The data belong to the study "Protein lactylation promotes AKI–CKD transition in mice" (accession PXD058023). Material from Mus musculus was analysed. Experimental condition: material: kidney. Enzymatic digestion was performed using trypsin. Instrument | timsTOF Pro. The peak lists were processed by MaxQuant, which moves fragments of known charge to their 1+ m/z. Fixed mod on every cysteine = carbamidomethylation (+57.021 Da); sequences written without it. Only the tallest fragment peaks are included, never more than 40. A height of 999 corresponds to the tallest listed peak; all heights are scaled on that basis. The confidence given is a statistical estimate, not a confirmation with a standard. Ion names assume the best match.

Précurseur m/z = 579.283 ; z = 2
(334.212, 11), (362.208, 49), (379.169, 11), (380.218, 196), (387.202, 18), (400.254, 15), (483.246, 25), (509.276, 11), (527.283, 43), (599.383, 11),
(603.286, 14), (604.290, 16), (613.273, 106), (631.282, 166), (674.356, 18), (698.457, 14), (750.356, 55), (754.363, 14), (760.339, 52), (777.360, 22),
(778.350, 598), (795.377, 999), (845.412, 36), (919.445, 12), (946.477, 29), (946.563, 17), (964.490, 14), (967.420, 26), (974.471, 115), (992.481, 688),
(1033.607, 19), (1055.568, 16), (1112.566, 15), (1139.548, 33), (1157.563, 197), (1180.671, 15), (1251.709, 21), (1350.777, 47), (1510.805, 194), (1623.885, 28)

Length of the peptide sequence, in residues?
9 residues.

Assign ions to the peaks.
m/z 992.481: b8
m/z 778.350: b7
m/z 1157.563: precursor
m/z 380.218: y2
m/z 631.282: b6
m/z 974.471: b8-H2O
m/z 613.273: b6-H2O
m/z 750.356: a7
m/z 760.339: b7-H2O
m/z 362.208: y2-H2O
m/z 527.283: y3
m/z 674.356: y4
m/z 603.286: a6
m/z 964.490: a8
m/z 379.169: b4-H2O
m/z 509.276: y3-H2O

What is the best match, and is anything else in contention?
THSASFFK(hib)F (0.90)